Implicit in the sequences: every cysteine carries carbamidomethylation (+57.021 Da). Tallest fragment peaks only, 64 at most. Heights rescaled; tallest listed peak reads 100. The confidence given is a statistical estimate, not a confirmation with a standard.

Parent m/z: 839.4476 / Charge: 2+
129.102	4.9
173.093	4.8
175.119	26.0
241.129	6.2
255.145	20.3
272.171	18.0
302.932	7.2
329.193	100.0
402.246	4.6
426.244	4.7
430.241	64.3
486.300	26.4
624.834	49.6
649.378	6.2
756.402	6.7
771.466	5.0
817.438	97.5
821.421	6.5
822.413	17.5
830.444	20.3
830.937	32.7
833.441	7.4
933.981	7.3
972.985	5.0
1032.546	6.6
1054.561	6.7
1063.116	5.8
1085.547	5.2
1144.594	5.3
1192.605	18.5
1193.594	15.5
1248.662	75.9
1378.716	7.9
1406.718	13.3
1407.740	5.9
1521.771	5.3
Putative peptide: TATRPPGPSPTETLPR
How sure: good
Formula: C72H120N22O24
Monoisotopic mass: 1676.8846 Da
Precursor error: -2.3 ppm
Explained intensity: 67%
Bond coverage: 6 of 15
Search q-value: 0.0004
Precursor neutral mass: 1676.881 Da
Order not fixed by the main ion series: T1-A2, T3-R4, G7-E12, T13-L14
Peak identities:
- y1, 175.119
- y2, 272.171
- y4, 486.300
- y10, 1054.561
- y12, 1248.662
- y12^2, 624.834
- b2, 173.093
- b4, 430.241
- b12, 1192.605
- b14, 1406.718
- y2-NH3, 255.145
- a4, 402.246
- p-H2O^2, 830.444
- p-NH3^2, 830.937
- ATR internal, 329.193
- ATRP internal, 426.244

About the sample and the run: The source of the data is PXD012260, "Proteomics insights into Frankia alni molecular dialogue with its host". Sample source (organism): Frankia alni ACN14a. Experimental condition: strain: ACN14a. Enzyme used for proteolysis: trypsin. Tandem mass spectra were obtained on Q Exactive.